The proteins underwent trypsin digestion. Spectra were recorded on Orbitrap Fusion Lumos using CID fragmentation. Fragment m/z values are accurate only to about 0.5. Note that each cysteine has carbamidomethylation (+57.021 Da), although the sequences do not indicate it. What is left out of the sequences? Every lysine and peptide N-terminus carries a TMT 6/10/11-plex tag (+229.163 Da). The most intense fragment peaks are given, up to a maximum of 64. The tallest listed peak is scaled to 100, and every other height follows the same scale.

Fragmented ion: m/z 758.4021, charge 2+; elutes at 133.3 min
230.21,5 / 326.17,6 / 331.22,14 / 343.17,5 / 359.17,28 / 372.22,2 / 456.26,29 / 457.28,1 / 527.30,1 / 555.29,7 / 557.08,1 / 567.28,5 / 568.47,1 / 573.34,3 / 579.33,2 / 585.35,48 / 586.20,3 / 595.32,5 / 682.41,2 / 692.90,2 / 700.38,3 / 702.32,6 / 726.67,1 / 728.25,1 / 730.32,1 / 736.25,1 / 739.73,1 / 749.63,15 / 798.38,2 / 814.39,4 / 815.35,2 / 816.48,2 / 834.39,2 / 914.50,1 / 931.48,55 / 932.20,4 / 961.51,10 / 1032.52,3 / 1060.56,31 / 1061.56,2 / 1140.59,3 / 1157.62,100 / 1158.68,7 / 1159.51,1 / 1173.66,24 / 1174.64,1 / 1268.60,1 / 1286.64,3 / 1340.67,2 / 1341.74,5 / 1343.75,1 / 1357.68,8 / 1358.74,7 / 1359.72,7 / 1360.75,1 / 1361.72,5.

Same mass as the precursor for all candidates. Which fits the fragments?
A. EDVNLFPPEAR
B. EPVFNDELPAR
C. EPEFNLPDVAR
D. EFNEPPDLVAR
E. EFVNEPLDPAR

B, EPVFNDELPAR. Matched b and y ions per candidate: 5 for A, 16 for B, 9 for C, 6 for D and 7 for E.

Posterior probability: 99%
Fragment matches: 1157.62 (y10+) | 931.48 (b6+) | 585.35 (y5+) | 1060.56 (y9+) | 456.26 (y4+ or b2+) | 359.17 (b1+) | 1173.66 (b8+) | 749.63 (precursor-H2O++) | 331.22 (a1+) | 961.51 (y8+) | 555.29 (b3+) | 1158.68 (y10+ M+1) | 702.32 (b4+) | 326.17 (y3-NH3+) | 343.17 (y3+) | 1341.74 (b10+) | 567.28 (y5-H2O+) | 814.39 (y7+) | 700.38 (y6+) | 1140.59 (y10-NH3+) | 586.20 (y5+ M+1) | 1032.52 (a7+) | 579.33 (y10++) | 816.48 (b5+) | 815.35 (y7+ M+1) | 682.41 (y6-H2O+) | 1061.56 (y9+ M+1) | 1174.64 (b8+ M+1) | 914.50 (b6-NH3+) | 568.47 (y5-H2O+ M+1) | 527.30 (a3+)